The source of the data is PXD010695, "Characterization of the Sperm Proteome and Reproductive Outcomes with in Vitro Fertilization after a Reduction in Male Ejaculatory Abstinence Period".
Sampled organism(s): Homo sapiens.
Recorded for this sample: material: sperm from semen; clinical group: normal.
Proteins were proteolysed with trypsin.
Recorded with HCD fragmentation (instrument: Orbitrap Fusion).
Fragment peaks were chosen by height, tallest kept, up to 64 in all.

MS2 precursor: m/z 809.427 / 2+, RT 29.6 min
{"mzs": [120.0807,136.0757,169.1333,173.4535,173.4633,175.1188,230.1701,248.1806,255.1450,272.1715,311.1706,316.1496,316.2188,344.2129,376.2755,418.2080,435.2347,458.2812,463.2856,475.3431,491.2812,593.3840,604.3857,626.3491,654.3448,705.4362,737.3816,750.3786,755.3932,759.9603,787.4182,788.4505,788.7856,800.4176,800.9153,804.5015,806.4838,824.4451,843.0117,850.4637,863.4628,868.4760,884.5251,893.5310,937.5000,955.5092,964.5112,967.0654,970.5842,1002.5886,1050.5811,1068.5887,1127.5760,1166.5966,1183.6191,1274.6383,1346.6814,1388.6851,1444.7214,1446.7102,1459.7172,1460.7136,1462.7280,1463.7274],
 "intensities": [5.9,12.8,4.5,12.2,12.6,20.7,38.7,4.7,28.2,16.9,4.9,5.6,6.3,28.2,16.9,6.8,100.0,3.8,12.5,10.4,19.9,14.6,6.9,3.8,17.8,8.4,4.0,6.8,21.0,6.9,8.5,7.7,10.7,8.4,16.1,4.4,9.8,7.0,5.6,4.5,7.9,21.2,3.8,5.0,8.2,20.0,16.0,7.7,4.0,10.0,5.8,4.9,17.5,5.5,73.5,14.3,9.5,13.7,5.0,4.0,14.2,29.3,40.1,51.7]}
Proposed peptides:
#1 (+229.16)-NFYTLSIDYPR [firm, 99%]
Modified residues: a TMT 6/10/11-plex tag on the N-terminus
Theoretical neutral mass: 1616.8401 Da
Share of listed intensity explained: 63%
Protein's organism: Homo sapiens
Measured neutral mass: 1616.839 Da
Order not shown by the fragments: none
Peak annotations:
| m/z | ion |
|---|---|
| 120.08 | Imm-F |
| 136.08 | Imm-Y |
| 175.12 | y1 |
| 230.17 | cleaved tag |
| 255.15 | y2-NH3 |
| 272.17 | y2 |
| 316.15 | internal-SID |
| 316.22 | a1 |
| 344.21 | b1 |
| 418.21 | y3-NH3 |
| 435.23 | y3 |
| 463.29 | a2 |
| 491.28 | b2 |
| 626.35 | a3 |
| 654.34 | b3 |
| 737.38 | b4-H2O |
| 750.38 | y6 |
| 755.39 | b4 |
| 800.42 | prec-H2O^2+ |
| 800.92 | prec-NH3^2+ |
| 850.46 | b5-H2O |
| 863.46 | y7 |
| 868.48 | b5 |
| 937.50 | b6-H2O |
| 955.51 | b6 |
| 964.51 | y8 |
| 1050.58 | b7-H2O |
| 1068.59 | b7 |
| 1127.58 | y9 |
| 1166.60 | b8-NH3 |
| 1183.62 | b8 |
| 1274.64 | y10 |
| 1346.68 | b9 |